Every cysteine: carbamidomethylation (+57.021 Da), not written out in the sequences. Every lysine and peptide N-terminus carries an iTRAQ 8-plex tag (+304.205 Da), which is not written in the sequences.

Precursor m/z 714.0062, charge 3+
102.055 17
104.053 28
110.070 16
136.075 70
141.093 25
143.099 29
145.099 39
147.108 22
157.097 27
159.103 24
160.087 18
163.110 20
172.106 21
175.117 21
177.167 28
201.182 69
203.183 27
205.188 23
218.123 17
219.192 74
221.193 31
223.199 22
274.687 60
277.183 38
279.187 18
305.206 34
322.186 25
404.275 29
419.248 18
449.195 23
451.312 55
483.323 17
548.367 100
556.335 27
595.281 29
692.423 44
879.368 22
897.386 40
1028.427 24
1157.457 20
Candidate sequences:
* NM(+15.99)DDTMEQYGSPK, probability 99%
Mods: oxidation on M2; Calculated monoisotopic mass: 2139.0074 Da; Mass error: -5.0 ppm; Bonds covered: 7 of 12; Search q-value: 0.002; Observed mass: 2138.997 Da; Stretches of unproven order: M2-T5, Q8-Y9, G10-S11
Peak annotations:
102.055 17 imm(E)
104.053 28 imm(M)
110.070 16 n/a
136.075 70 imm(Y)
141.093 25 n/a
143.099 29 n/a
145.099 39 n/a
147.108 22 n/a
157.097 27 n/a
159.103 24 n/a
160.087 18 n/a
163.110 20 n/a
172.106 21 n/a
175.117 21 n/a
177.167 28 n/a
201.182 69 n/a
203.183 27 n/a
205.188 23 n/a
218.123 17 n/a
219.192 74 n/a
221.193 31 n/a
223.199 22 n/a
274.687 60 y2^2
277.183 38 n/a
279.187 18 n/a
305.206 34 n/a
322.186 25 n/a
404.275 29 n/a
419.248 18 b1
449.195 23 n/a
451.312 55 y1
483.323 17 n/a
548.367 100 y2
556.335 27 n/a
595.281 29 n/a
692.423 44 y4
879.368 22 b5-H2O
897.386 40 b5
1028.427 24 b6
1157.457 20 b7

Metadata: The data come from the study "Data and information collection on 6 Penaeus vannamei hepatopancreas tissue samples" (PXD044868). Sample from Penaeus vannamei. The proteins had been digested by trypsin. Data were collected on Q Exactive HF.